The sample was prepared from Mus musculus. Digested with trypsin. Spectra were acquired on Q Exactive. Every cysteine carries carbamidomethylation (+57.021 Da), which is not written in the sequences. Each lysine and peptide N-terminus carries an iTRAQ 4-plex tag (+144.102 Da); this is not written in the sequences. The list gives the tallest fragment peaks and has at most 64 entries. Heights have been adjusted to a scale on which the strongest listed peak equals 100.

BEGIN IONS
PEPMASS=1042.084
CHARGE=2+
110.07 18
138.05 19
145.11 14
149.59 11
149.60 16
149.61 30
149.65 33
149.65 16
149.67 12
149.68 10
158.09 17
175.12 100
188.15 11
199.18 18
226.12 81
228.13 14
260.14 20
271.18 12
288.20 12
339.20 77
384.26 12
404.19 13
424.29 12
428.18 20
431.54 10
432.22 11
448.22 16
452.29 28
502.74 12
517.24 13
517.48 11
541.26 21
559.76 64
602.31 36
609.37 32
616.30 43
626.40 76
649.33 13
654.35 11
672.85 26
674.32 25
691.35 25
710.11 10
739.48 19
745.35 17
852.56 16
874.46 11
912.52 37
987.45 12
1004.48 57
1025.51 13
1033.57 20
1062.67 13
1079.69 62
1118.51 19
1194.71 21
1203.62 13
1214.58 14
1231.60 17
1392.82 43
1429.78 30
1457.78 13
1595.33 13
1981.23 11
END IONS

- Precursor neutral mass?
  2082.153 Da [(m/z − 1.00728) × 2].

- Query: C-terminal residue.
  Arginine, symbol R.

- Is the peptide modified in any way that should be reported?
  None to report.

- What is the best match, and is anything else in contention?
  DSTSRPTDNILIPQLIR, probability 0.99

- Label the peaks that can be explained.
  {"175.12": "y1", "226.12": "int. PQ", "339.20": "int. IPQ", "626.40": "y5", "559.76": "b9^2", "1079.69": "y9", "1004.48": "b8", "1392.82": "y12", "616.30": "b10^2", "912.52": "y16^2", "609.37": "y5-NH3", "1429.78": "a12", "452.29": "int. LIPQ", "672.85": "b11^2", "691.35": "b5", "674.32": "b5-NH3", "1194.71": "y10", "541.26": "int. PTDNI", "428.18": "int. PTDN", "260.14": "b1", "1033.57": "p-NH3^2", "1118.51": "b9", "739.48": "y6", "158.09": "y1-NH3", "1231.60": "b10", "852.56": "y7", "448.22": "b3", "1214.58": "b10-NH3", "145.11": "cleaved tag", "228.13": "int. NI", "517.24": "b4-H2O", "1457.78": "b12", "1062.67": "y9-NH3", "502.74": "b8^2", "271.18": "y2-NH3", "288.20": "y2", "987.45": "b8-NH3", "384.26": "y3-NH3", "432.22": "int. STSR", "654.35": "int. PTDNIL"}

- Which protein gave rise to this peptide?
  Translocation protein SEC63 homolog (Sec63, Q8VHE0), residues 263 to 279.

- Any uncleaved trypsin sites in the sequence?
  Missed sites: 0.

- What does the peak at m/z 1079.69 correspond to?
  At m/z 1079.69 the ion is y9, which denotes the last 9 residues (NILIPQLIR), charge 1+.